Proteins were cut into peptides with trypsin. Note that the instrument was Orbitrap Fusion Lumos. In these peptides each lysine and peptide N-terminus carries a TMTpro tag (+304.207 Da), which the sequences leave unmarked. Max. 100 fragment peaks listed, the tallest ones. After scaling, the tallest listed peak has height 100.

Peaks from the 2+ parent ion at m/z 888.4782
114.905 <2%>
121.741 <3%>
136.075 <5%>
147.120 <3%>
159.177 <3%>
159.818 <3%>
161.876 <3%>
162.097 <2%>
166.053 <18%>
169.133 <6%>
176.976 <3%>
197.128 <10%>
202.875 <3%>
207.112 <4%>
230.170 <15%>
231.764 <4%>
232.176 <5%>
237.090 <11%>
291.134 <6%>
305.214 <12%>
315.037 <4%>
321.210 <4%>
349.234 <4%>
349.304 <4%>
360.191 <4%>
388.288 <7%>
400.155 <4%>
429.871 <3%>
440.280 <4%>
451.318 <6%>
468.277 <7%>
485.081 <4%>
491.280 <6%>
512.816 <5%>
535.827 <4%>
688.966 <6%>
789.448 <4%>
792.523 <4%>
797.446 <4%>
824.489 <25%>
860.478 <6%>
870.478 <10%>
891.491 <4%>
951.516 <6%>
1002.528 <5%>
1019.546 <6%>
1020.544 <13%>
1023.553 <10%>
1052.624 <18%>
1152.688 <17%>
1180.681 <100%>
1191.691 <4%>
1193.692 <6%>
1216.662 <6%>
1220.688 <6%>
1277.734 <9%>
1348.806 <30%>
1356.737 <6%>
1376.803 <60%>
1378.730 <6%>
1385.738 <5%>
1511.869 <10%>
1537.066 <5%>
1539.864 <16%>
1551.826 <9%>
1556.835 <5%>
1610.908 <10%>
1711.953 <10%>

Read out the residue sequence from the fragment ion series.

Given a precursor m/z of 888.4782 and a charge of 2+, the neutral mass equals 1774.942 Da.

y series from the C-terminal end, starting value H2O + H+ (19.018):
y1 166.053: +147.035 = M(+15.99)
y2 237.090: +71.037 = A
y3 400.155: +163.065 = Y
From the last y ion up to MH+: 1375.79 = a stretch that the mass alone does not identify

b ladder as read from the N-terminus, with a proton (1.007) as the base:
b(n) 491.280: +490.273 = a gap that could be W, or A + D, or E + G, after taking off the terminal +304.21
b(n) 1052.624: +561.344 = a gap that could be E + K(+304.21)
b(n) 1180.681: +128.057 = Q
b(n) 1277.734: +97.053 = P
b(n) 1376.803: +99.069 = V
b(n) 1539.864: +163.061 = Y
b(n) 1610.908: +71.044 = A
What is left from the last b ion to MH+ less water: 147.03 = M(+15.99)

These steps get as far as [gap 490.273][gap 561.344]QPVYAM(ox), leaving the gaps open.

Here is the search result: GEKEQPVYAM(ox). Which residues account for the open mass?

The gap of 490.273 is (tmtpro)-GE, calculated 490.271.
The gap of 561.344 is K(tmtpro)E, calculated 561.345.
The peptide's calculated mass is 1774.942 Da.

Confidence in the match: very high
Assigned peaks:
ion	m/z
Imm-Y	136.075
y1	166.053
int PV-CO	169.133
int PV	197.128
y2	237.090
intact tag	305.214
int PVY	360.191
y3	400.155
b2	491.280
b9-NH3++	797.446
b4	1052.624
a5	1152.688
b5	1180.681
b6	1277.734
a7	1348.806
b7	1376.803
a8	1511.869
b8	1539.864
b9	1610.908